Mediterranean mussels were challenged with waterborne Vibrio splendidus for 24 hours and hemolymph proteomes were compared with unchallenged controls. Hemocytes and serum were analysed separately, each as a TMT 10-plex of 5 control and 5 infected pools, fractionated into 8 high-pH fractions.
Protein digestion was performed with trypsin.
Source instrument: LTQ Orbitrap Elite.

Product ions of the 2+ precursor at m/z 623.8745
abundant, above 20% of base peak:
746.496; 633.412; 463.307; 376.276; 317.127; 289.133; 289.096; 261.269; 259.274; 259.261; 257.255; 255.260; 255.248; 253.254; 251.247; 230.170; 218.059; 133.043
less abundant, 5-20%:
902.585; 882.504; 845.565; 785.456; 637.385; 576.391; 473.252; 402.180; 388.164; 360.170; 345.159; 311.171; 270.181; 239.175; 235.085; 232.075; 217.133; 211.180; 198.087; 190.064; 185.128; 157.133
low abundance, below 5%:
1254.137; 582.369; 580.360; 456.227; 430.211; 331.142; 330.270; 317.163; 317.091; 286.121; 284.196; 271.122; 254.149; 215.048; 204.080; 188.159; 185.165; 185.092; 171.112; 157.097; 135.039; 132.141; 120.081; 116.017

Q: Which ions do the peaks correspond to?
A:
133.043,immonium C(cam)
157.133,a2
185.128,b2
230.170,whole tag
270.181,int. GVI
284.196,int. IGI
289.096,int. AC[+57.0215]G
317.127,int. C[+57.0215]GV
317.163,a3
345.159,b3
376.276,y1
388.164,int. AC[+57.0215]GV
402.180,b4
430.211,int. C[+57.0215]GVI
463.307,y2
576.391,y3
633.412,y4
746.496,y5
845.565,y6
902.585,y7

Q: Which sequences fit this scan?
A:
* LAC[+57.0215]GVIGISK[+229.1629] [secure]

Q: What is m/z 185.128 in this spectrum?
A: It is b2 at m/z 185.128: the first 2 residues (LA), charge 1+.

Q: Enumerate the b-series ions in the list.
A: b2, b3 and b4.

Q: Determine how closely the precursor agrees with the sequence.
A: The theoretical m/z is 623.8732, which gives an error of +2.1 ppm.